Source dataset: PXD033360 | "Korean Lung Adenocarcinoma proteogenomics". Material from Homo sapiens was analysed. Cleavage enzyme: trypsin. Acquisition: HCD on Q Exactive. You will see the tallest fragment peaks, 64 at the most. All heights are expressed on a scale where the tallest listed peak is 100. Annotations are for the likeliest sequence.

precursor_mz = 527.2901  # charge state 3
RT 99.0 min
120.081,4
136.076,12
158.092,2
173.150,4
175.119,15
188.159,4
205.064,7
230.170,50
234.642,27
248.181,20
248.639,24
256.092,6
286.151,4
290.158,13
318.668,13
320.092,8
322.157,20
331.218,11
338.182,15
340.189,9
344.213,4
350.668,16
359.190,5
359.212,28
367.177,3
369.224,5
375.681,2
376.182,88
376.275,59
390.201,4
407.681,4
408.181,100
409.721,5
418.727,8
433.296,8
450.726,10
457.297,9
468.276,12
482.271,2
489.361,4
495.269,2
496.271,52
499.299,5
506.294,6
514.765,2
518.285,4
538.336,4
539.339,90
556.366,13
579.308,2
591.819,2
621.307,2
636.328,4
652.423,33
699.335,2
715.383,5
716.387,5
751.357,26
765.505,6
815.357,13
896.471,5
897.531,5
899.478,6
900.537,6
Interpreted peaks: [(376.275, "y1 +K(tmt)"), (539.339, "y2 +Y"), (652.423, "y3 +L"), (765.505, "y4 +I"), (359.212, "b1 +(tmt)-E"), (496.271, "b2 +H"), (248.639, "b2++"), (322.157, "b3++ +M(ox)"), (350.668, "b4++ +G"), (815.357, "b5 +D"), (408.181, "b5++"), (579.308, "b3-CH4SO"), (636.328, "b4-CH4SO"), (751.357, "b5-CH4SO"), (331.218, "a1"), (468.276, "a2"), (205.064, "internal M(ox)G"), (320.092, "internal M(ox)GD"), (136.076, "immonium Y"), (230.170, "tag ion")]
Peptide call: (tmt)-EHM(ox)GDILYK(tmt)
Conf.: very high, 99%
Mods: a TMT 6/10/11-plex tag on the N-terminus, oxidation on M3 and a TMT 6/10/11-plex tag on K9 | Monoisotopic mass: 1578.8482 Da | Matched intensity: 61% | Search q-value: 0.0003 | Organism: Homo sapiens | Measured neutral mass: 1578.848 Da | Stretches of unproven order: none